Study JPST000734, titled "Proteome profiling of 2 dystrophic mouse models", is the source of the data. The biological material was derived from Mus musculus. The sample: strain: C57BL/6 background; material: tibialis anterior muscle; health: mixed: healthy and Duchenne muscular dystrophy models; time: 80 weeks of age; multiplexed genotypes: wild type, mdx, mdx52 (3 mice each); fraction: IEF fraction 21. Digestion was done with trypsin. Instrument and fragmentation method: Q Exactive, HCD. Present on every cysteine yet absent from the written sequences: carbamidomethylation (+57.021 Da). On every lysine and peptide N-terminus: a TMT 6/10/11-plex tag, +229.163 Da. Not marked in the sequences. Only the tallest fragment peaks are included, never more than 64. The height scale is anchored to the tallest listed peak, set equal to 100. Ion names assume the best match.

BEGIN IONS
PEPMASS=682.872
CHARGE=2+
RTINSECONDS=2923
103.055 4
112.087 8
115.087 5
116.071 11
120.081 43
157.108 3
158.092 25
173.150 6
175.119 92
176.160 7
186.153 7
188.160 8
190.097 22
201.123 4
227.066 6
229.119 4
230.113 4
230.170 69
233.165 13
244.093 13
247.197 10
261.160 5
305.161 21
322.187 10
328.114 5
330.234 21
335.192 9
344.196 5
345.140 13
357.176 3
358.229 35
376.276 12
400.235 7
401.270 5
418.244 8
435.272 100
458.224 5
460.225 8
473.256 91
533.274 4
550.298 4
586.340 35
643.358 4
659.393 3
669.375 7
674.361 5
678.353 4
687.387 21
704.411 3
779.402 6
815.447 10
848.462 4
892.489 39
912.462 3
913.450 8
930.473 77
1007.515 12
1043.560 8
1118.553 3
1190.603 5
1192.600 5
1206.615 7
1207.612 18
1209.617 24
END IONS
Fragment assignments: 175.119 is y1 +R | 322.187 is y2 +F | 435.272 is y3 +L | 550.298 is y4 +D | 678.353 is y5 +Q | 779.402 is y6 +T | 892.489 is y7 +L | 1007.515 is y8 +N[Deamidated] | 358.229 is b1 +Q | 473.256 is b2 +N[Deamidated] | 586.340 is b3 +L | 687.387 is b4 +T | 815.447 is b5 +Q | 930.473 is b6 +D | 1043.560 is b7 +L | 157.108 is y1-H2O | 158.092 is y1-NH3 | 305.161 is y2-NH3 | 418.244 is y3-NH3 | 533.274 is y4-NH3 | 669.375 is b4-H2O | 912.462 is b6-H2O | 913.450 is b6-NH3 | 330.234 is a1 | 659.393 is a4 | 674.361 is parent-NH3^2+ | 201.123 is int. N[Deamidated]L-CO | 229.119 is int. N[Deamidated]L | 230.113 is int. TQ | 233.165 is int. LF-CO | 244.093 is int. QD | 261.160 is int. LF | 345.140 is int. TQD | 357.176 is int. QDL | 458.224 is int. N[Deamidated]LTQ | 112.087 is imm(R-NH3) | 120.081 is imm(F) | 230.170 is tag ion
Possible sequences: {"QN[Deamidated]LTQDLFR": 0.99}
PTMs: deamidation on N2
Formula: C57[13C]4H98N15[15N]O19
Calculated monoisotopic mass: 1363.7299 Da
Matched intensity: 80%
Backbone bonds with an ion: 8 of 8
Protein match: 3-hydroxyisobutyryl-CoA hydrolase, mitochondrial (Hibch, Q8QZS1)
Protein positions: 110-118
Organism: Mus musculus
Precursor neutral mass: 1363.729 Da